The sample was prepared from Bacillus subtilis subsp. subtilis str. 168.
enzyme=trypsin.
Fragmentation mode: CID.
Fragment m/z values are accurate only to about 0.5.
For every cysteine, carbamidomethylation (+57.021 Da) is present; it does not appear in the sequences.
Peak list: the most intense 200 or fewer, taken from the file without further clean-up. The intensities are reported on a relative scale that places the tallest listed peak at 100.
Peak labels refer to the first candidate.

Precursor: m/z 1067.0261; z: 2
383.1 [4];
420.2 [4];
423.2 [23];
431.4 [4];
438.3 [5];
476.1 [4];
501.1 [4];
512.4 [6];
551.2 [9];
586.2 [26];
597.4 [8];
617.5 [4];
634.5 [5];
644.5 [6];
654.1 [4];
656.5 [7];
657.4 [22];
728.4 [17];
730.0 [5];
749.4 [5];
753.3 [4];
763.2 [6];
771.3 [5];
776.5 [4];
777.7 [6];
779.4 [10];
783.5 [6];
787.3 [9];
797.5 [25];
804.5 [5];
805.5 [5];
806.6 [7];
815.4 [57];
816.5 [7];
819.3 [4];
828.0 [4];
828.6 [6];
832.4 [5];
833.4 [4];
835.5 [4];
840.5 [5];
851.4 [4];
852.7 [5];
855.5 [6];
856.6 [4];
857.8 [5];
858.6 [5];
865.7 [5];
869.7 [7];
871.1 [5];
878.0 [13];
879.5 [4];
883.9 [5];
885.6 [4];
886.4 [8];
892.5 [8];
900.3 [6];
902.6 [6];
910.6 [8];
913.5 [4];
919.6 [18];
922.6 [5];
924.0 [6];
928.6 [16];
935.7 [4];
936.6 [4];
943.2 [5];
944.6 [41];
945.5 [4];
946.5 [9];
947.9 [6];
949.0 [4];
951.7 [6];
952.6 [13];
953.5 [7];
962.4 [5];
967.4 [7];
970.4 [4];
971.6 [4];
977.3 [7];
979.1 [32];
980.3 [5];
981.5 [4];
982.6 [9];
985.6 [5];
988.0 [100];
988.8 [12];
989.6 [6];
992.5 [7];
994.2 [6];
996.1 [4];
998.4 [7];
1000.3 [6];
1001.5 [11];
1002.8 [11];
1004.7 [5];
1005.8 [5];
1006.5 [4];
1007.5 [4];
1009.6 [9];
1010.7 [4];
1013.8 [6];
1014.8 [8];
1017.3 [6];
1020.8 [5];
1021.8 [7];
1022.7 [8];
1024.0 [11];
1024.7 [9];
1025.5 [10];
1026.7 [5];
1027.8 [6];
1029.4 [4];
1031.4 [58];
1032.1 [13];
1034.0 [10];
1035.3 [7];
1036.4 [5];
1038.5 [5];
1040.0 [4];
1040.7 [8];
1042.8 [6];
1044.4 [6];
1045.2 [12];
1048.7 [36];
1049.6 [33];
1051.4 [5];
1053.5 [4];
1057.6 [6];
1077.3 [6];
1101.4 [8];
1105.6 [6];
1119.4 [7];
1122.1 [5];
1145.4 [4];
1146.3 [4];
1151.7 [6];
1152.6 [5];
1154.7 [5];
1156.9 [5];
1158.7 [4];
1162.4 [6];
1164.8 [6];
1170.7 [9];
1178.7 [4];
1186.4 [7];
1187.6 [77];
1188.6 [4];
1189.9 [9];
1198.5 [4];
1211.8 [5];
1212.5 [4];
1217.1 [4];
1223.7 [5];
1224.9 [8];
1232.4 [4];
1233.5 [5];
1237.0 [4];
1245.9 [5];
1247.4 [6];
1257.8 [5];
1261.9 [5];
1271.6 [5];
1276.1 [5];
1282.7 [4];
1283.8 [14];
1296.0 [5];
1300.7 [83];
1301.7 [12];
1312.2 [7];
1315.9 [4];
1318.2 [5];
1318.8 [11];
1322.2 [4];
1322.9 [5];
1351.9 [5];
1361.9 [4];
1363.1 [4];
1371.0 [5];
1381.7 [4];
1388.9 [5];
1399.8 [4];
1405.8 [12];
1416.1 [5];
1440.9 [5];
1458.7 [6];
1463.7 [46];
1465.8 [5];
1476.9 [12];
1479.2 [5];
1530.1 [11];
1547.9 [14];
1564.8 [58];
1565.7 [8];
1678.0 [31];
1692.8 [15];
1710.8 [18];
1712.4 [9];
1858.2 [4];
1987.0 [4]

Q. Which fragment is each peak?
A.
- 423.2: y3 +FEK
- 586.2: y4 +Y
- 657.4: y5 +A
- 728.4: y6 +A
- 815.4: y7 +S
- 944.6: y8 +E
- 1187.6: y10 +NE
- 1300.7: y11 +L
- 1463.7: y12 +Y
- 1564.8: y13 +T
- 1678.0: y14 +L
- 988.0: y17(2+) +PSI
- 946.5: b9
- 1318.8: b12 +NEE
- 1405.8: b13 +S
- 1476.9: b14 +A
- 1547.9: b15 +A
- 1710.8: b16 +Y
- 1987.0: b18 +FE
- 797.5: y7-18
- 979.1: y17-18(2+)
- 438.3: b5-18
- 928.6: b9-18
- 1458.7: b14-18
- 1692.8: b16-18
- 816.5: y7 13C
- 945.5: y8 13C
- 1188.6: y10 13C
- 1565.7: y13 13C

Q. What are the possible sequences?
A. SAPSILTYLNEESAAYFEK 99%

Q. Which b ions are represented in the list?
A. b9, b12, b13, b14, b15, b16 and b18.

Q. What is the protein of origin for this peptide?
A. Histidine--tRNA ligase (hisS, O32039), residues 220 to 238.

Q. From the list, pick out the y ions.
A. y3, y4, y5, y6, y7, y8, y10, y11, y12, y13, y14 and y17.

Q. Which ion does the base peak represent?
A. For m/z 988.0, the assignment is y17(2+): the last 17 residues (PSILTYLNEESAAYFEK), charge 2+.